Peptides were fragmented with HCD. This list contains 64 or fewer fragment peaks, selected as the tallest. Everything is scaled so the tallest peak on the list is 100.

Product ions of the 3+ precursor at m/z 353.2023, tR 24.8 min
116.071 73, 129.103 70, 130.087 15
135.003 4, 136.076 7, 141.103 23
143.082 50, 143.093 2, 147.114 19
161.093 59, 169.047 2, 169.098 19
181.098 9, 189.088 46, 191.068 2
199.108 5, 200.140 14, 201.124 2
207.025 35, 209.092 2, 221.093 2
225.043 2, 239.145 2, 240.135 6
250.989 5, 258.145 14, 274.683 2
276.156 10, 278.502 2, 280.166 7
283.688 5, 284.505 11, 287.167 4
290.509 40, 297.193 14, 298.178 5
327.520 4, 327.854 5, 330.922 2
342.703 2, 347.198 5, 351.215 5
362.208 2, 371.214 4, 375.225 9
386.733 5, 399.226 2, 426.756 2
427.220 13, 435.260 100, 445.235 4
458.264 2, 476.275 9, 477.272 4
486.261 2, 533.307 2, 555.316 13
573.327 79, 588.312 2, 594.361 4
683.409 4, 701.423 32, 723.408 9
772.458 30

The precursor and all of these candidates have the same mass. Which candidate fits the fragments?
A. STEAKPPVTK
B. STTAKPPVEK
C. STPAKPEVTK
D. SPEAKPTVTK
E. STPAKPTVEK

E; STPAKPTVEK.

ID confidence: confident
Annotated peaks: y1-H2O+ 129.103; y1-NH3+ 130.087; PA-CO internal 141.103; y1+ 147.114; a2+ 161.093; PA internal 169.098; TP-H2O internal 181.098; b2+ 189.088; TP internal 199.108; AK internal 200.140; TV internal 201.124; a3+ 258.145; y2+ 276.156; PTV-H2O internal 280.166; y5++ 287.167; y8+++ 290.509; PAK internal 297.193; PTV internal 298.178; y6-NH3++ 342.703; parent-H2O+++ 347.198; y6++ 351.215; y3+ 375.225; y7++ 386.733; PTVE internal 427.220; y8++ 435.260; y4-H2O+ 458.264; y4+ 476.275; y9-NH3++ 477.272; y5-H2O+ 555.316; y5+ 573.327; PAKPTV internal 594.361; y6-H2O+ 683.409; y6+ 701.423; y7+ 772.458